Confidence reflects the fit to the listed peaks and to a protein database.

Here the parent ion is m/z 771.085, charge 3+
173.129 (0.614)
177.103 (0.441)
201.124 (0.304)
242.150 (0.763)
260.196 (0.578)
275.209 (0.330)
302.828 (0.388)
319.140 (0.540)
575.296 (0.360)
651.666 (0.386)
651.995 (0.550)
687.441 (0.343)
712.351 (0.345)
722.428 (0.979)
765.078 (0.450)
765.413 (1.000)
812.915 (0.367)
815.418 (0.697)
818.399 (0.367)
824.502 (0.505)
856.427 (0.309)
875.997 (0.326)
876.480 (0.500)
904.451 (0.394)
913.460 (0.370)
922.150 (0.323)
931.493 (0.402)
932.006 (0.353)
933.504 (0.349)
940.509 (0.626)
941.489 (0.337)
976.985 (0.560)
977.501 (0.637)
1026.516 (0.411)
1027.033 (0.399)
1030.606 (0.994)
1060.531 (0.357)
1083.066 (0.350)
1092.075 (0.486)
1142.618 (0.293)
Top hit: KGFNLEELEKNNAHSIQVLK, probability 99%
Modified residues: none | Formula: C102H167N29O32 | Intensity explained: 52% | Cleavages seen: 11 of 19 | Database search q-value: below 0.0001 | Protein's organism: Mus musculus
Peak identities:
765.413: prec-NH3^3+
242.150: int(IQ)
173.129: int(SI-CO)
260.196: y2
976.985: b17^2+
319.140: int(GFN)
824.502: y7
876.480: y15^2+
1092.075: y19^2+
765.078: prec-H2O^3+
1026.516: b18^2+
931.493: b8
904.451: b16-NH3^2+
913.460: b8-H2O
818.399: b7
812.915: b14^2+
1060.531: b9
1083.066: b19^2+
687.441: y6
856.427: b15^2+
201.124: int(SI)

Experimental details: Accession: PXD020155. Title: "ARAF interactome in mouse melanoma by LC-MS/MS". Organism of origin: Mus musculus. Sample conditions: strain: NRAS-mutated mouse melanoma cells; material: cultured melanoma cells; medium: HAM F-12 with 10% fetal bovine serum; extract: anti-ARAF immunoprecipitation, on-bead tryptic digest. Protein cleavage by trypsin. Fragmentation was carried out by HCD, with Q Exactive HF-X as the instrument.